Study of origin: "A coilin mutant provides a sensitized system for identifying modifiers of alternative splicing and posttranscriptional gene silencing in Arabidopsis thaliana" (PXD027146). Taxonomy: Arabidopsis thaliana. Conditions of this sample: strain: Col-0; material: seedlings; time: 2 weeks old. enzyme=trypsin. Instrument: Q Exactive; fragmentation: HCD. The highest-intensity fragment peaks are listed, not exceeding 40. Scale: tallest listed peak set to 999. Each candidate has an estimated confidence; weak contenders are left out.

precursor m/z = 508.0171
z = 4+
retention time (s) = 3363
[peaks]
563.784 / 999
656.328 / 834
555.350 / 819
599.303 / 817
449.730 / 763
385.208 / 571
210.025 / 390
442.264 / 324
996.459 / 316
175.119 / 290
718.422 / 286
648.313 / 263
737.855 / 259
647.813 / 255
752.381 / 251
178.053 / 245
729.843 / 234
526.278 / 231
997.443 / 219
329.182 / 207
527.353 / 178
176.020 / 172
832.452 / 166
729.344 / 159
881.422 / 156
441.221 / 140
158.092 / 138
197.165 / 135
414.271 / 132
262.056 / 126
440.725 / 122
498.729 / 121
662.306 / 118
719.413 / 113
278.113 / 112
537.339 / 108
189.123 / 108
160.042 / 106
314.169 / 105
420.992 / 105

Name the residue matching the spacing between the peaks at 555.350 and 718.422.
Observed 163.072, residue mass 163.063, matched to tyrosine (Y).

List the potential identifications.
#1 KAELLYNAIDESRGFFR: 0.99

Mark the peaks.
175.119 is y1 | 526.278 is y4 | 385.208 is y6^2 | 449.730 is y7^2 | 563.784 is y9^2 | 599.303 is y10^2 | 656.328 is y11^2 | 737.855 is y12^2 | 329.182 is b3 | 442.264 is b4 | 555.350 is b5 | 718.422 is b6 | 832.452 is b7 | 158.092 is y1-NH3 | 881.422 is y7-NH3 | 440.725 is y7-H2O^2 | 441.221 is y7-NH3^2 | 996.459 is y8-NH3 | 498.729 is y8-NH3^2 | 647.813 is y11-NH3^2 | 729.344 is y12-NH3^2 | 537.339 is b5-H2O | 414.271 is a4 | 527.353 is a5 | 278.113 is YN internal | 314.169 is AEL internal | 648.313 is y11-NH3^2 M+1 | 729.843 is y12-NH3^2 M+1

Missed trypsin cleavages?
Yes: after K1 and R13 (2 in all).

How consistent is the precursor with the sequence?
The theoretical value, m/z 508.0180, yields a relative error of -1.8 ppm.